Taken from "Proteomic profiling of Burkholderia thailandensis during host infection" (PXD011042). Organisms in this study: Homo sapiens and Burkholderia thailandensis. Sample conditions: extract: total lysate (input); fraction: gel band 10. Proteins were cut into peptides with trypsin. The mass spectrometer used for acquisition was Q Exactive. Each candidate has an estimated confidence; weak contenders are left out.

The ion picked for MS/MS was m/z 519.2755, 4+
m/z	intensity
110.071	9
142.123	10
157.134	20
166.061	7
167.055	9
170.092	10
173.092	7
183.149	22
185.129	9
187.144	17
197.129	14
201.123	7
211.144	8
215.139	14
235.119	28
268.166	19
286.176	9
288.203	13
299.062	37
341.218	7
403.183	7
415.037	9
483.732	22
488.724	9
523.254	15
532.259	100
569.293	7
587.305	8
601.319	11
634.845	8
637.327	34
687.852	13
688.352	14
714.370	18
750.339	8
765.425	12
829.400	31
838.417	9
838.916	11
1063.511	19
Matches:
- ITAISDVTPIPHN(+0.98)GC(+57.02)RPPK, 99%
Theoretical neutral mass: 2073.0677 Da
Mass error: +2.5 ppm
Bonds covered: 11 of 18
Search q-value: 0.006
Source protein: Small ribosomal subunit protein uS11 (rpsK, Q2SU51)
Protein positions: 111-129
Species: Burkholderia thailandensis
Neutral mass: 2073.073 Da
Stretches of unproven order: I1-T2, S5-D6, P9-I10, G14-R16, P17-K19
Labelled peaks: 532.259 = y9²⁺, 637.327 = y11²⁺, 829.400 = y7, 235.119 = int. PH, 483.732 = y8²⁺, 183.149 = int. PI-CO, 157.134 = int. AI-CO, 1063.511 = y9, 268.166 = b3-H2O, 714.370 = y6, 187.144 = a2, 215.139 = b2, 197.129 = b2-H2O, 688.352 = y12²⁺ 13C, 687.852 = y12²⁺, 601.319 = b6, 838.916 = y15²⁺ 13C, 185.129 = int. AI, 286.176 = b3, 838.417 = y15²⁺, 110.071 = imm(H), 211.144 = int. PI, 341.218 = y3, 173.092 = int. TA, 201.123 = int. IS, 403.183 = int. SDVT